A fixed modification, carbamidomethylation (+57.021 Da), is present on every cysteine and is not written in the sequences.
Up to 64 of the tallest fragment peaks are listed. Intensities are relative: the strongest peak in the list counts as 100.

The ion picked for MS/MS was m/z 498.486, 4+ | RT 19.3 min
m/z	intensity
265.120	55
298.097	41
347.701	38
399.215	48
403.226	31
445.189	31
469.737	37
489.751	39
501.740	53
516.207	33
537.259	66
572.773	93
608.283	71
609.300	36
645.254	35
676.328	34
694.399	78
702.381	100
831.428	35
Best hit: EM[+15.9949]KEELAAALM[+15.9949]DSHQQK, probability 0.90
Modifications: oxidation on M2 and oxidation on M11
Molecular formula: C81H135N23O31S2
Calculated mass: 1989.9136 Da
Explained intensity: 51%
Bonds covered: 6 of 16
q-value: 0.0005
Taxon: Escherichia coli
Stretches of unproven order: E1-L6, M11-H14, Q15-K17
Marked peaks:
265.120	55	unassigned
298.097	41	unassigned
347.701	38	unassigned
399.215	48	unassigned
403.226	31	y3+
445.189	31	y7++
469.737	37	y8-CH4SO++
489.751	39	unassigned
501.740	53	y8++
516.207	33	b4-H2O+
537.259	66	y9++
572.773	93	y10++
608.283	71	y11++
609.300	36	y5-H2O+
645.254	35	b5-H2O+
676.328	34	unassigned
694.399	78	unassigned
702.381	100	unassigned
831.428	35	unassigned

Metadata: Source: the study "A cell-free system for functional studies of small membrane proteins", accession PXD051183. The specimen is from Escherichia coli. Sample details: extract: anti-FLAG magnetic bead pull-down. Digested with trypsin. Acquisition was done on Orbitrap Exploris 480.